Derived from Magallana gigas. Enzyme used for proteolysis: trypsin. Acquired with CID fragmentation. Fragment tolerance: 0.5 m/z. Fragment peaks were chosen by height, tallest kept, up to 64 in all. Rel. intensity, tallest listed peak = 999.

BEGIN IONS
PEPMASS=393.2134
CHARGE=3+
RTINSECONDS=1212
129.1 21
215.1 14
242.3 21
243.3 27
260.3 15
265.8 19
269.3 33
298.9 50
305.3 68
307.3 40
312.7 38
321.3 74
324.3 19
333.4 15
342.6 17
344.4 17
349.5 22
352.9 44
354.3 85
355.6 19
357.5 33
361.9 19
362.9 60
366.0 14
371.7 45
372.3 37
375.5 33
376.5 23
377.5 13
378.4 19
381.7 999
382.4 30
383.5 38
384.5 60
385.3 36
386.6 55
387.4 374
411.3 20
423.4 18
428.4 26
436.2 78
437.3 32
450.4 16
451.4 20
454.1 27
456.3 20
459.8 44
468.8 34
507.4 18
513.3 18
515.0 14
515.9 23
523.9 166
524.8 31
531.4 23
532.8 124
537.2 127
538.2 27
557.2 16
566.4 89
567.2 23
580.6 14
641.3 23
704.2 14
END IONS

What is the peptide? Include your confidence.
IKDVGQTMASK, 0.99

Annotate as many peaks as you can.
  387.4 p-H2O 3+
  523.9 y10-H2O 2+
  537.2 y5
  532.8 y10 2+
  436.2 y4
  321.3 b6 2+
  305.3 y3
  468.8 y9 2+
  269.3 y5 2+
  538.2 y5 M+1
  641.3 b6
  242.3 b2
  411.3 y8 2+
  456.3 b4

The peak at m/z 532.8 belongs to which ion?
m/z 532.8 is assigned as y10 2+, that is, the last 10 residues (KDVGQTMASK), charge 2+.

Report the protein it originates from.
Thioredoxin domain-containing protein (A0A8W8KCH7), residues 269 to 279 (shared; other genes: 2).

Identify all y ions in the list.
y3, y4, y5, y8, y9 and y10.

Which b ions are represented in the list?
b2, b4 and b6.